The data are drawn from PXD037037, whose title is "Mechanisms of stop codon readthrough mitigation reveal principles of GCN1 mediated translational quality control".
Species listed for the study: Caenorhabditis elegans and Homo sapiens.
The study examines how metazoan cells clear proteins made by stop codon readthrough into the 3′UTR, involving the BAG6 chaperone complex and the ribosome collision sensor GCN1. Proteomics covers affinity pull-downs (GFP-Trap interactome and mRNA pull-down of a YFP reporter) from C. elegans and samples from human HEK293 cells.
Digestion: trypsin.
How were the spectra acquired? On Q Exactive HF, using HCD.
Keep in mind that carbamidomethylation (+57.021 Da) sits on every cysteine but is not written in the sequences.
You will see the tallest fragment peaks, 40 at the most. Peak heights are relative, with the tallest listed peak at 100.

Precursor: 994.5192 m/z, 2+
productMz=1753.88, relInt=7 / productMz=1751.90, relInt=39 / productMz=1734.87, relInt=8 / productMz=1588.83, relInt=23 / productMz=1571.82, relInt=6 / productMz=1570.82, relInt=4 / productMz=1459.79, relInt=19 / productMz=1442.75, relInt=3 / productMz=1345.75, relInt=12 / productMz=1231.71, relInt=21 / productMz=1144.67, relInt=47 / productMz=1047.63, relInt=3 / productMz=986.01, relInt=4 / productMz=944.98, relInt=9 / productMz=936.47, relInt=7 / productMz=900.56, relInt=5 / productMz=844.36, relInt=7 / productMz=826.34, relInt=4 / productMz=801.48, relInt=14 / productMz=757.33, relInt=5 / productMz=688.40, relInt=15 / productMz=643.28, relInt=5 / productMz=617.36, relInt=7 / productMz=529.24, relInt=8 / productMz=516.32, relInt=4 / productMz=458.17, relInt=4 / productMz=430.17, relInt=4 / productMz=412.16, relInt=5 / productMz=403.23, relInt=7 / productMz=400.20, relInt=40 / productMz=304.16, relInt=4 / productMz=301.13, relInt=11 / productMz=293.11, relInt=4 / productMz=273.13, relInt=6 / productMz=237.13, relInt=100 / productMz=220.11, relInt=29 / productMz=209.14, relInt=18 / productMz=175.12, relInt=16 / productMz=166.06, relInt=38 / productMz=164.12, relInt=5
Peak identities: y1 +R = 175.12; y2 +E = 304.16; y3 +V = 403.23; y4 +I = 516.32; y5 +T = 617.36; y6 +A = 688.40; y7 +I = 801.48; y8 +V = 900.56; y10 +PF = 1144.67; y11 +S = 1231.71; y12 +N = 1345.75; y13 +N = 1459.79; y14 +E = 1588.83; y15 +Y = 1751.90; y16^2 +H = 944.98; b2 +VH = 237.13; b3 +Y = 400.20; b4 +E = 529.24; b5 +N = 643.28; b6 +N = 757.33; b7 +S = 844.36; y14-H2O = 1570.82; y14-NH3 = 1571.82; y15-NH3 = 1734.87; y16-NH3^2 = 936.47; a2 = 209.14; internal HY-CO = 273.13; internal YE = 293.11; internal HY = 301.13; internal HYE-H2O = 412.16; internal HYE = 430.17
Peptide call: VHYENNSPFVIATIVER [99%]
Modified residues: none
Chemical formula: C90H138N24O27
Error: +3.8 ppm
Cleavages seen: 15 of 16
Protein match: Dolichyl-diphosphooligosaccharide--protein glycosyltransferase subunit 1 (ribo-1, Q9GZH4)
Organism: Caenorhabditis elegans
Neutral mass: 1987.024 Da
Residues the ladder does not order: P8-F9